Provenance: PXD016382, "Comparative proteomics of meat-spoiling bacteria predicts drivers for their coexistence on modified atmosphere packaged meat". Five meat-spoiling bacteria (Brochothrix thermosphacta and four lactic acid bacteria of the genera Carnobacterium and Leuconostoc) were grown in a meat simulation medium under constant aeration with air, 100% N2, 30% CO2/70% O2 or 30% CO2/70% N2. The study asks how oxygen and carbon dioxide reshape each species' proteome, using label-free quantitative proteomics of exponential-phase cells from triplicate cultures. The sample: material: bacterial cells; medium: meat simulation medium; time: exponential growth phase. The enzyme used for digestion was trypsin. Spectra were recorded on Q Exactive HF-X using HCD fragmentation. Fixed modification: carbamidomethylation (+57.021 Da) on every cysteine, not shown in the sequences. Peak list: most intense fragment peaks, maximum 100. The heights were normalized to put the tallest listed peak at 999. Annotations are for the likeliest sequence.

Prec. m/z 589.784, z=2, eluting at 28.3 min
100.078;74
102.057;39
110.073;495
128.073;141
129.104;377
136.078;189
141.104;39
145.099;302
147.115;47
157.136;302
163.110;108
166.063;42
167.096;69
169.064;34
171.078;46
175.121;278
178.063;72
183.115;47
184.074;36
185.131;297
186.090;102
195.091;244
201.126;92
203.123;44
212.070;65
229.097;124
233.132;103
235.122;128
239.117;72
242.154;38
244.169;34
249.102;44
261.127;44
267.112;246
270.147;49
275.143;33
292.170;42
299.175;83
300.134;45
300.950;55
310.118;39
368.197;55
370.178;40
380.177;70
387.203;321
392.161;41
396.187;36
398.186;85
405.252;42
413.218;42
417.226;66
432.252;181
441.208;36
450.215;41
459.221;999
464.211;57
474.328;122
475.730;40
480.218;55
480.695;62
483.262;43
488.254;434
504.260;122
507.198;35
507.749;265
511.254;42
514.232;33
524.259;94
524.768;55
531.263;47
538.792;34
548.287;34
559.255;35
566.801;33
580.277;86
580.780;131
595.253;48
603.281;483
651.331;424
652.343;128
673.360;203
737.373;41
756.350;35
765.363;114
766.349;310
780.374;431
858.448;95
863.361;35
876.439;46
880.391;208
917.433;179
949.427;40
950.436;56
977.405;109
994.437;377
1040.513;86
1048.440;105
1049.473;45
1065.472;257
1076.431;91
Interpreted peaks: 175.121 -> y1 +R | 387.203 -> y3 +PD | 488.254 -> y4 +T | 603.281 -> y5 +D | 766.349 -> y6 +Y | 880.391 -> y7 +N | 994.437 -> y8 +N | 1065.472 -> y9 +A | 185.131 -> b2 +IA | 299.175 -> b3 +N | 413.218 -> b4 +N | 370.178 -> y3-NH3 | 863.361 -> y7-NH3 | 977.405 -> y8-NH3 | 1048.440 -> y9-NH3 | 559.255 -> b5-NH3 | 157.136 -> a2 | 580.780 -> p-H2O 2+ | 300.134 -> int(ANN) | 392.161 -> int(NNY) | 136.078 -> immonium Y
Candidate peptides:
- IANNYDTPDR	confident, 99%
Modified residues: none
Chemical formula: C49H75N15O19
Share of listed intensity explained: 33%
Bonds covered: 8 of 9
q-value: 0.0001
Measured neutral mass: 1177.553 Da